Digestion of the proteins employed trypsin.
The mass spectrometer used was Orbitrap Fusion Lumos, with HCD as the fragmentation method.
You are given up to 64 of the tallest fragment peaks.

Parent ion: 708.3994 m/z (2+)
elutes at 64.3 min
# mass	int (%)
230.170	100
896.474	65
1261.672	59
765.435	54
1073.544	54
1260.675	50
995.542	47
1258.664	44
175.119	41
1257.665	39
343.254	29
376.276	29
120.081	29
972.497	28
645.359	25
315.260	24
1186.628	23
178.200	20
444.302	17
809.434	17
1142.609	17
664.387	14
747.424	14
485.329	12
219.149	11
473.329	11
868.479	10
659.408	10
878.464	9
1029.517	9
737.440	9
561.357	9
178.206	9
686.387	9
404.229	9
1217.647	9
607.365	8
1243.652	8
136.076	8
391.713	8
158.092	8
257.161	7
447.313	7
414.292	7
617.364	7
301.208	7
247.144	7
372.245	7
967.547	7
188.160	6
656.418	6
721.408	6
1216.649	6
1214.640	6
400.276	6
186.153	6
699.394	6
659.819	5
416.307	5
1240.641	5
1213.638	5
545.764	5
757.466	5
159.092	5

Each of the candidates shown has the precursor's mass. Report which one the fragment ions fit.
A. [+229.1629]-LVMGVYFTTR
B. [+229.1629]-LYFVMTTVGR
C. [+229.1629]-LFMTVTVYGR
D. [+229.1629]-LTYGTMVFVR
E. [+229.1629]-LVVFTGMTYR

Answer: D
Looking at matched b and y ions, we get 3 for A, 3 for B, 3 for C, 12 for D and 3 for E.

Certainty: 99%
Labelled peaks: 175.119 is y1; 809.434 is y7; 972.497 is y8; 1073.544 is y9; 343.254 is b1; 444.302 is b2; 607.365 is b3; 664.387 is b4; 765.435 is b5; 896.474 is b6; 995.542 is b7; 1142.609 is b8; 158.092 is y1-NH3; 257.161 is y2-NH3; 404.229 is y3-NH3; 747.424 is b5-H2O; 878.464 is b6-H2O; 315.260 is a1; 416.307 is a2; 737.440 is a5; 868.479 is a6; 967.547 is a7; 699.394 is parent-H2O++; 219.149 is int(VF-CO); 247.144 is int(VF); 120.081 is imm F; 136.076 is imm Y; 230.170 is tag ion